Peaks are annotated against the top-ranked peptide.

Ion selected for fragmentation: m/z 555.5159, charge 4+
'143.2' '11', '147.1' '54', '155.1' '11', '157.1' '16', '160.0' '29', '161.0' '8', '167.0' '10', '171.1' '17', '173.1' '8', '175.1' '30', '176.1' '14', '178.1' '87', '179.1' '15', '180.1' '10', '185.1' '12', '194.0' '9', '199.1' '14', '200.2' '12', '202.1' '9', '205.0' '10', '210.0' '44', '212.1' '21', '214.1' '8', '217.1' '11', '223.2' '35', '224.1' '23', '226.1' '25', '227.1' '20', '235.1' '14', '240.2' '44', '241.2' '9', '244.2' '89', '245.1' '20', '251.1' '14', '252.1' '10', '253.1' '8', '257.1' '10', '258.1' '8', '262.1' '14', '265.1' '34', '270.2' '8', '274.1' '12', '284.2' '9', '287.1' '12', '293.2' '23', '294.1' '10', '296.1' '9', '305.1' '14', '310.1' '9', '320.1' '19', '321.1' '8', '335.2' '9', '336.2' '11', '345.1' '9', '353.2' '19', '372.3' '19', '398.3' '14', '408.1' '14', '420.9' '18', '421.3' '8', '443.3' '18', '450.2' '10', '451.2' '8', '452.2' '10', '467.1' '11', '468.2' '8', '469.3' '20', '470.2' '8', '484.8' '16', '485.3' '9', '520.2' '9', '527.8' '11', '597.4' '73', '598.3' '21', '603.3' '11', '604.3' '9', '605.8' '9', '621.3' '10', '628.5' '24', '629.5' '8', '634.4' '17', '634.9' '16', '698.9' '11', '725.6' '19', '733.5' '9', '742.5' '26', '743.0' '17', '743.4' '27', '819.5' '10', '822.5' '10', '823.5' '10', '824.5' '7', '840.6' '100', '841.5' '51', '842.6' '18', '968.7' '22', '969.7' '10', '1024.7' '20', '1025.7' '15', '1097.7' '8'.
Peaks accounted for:
- 147.1: y1+
- 157.1: b2-H2O+
- 175.1: b2+
- 244.2: y2+
- 320.1: b3-H2O+ or b6++
- 372.3: y3+
- 443.3: y4+
- 605.8: y11++
- 634.4: y12++
- 698.9: y13++
- 742.5: y14++
- 743.4: y7+
- 819.5: y16++
- 822.5: y8-H2O+
- 823.5: y8-NH3+ or b8+
- 840.6: y8+
- 841.5: y8+ isotope
- 968.7: y9+
- 969.7: y9+ isotope
- 1097.7: y10+
Putative peptide: SSYEDGPSEGLEKPDGQAKPK
Chance of being right: 99%
Error: -2.0 ppm | Intensity explained: 30% | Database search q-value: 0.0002

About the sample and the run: Protease: trypsin. Peptides were fragmented with HCD. Fragment m/z values are accurate only to about 0.5.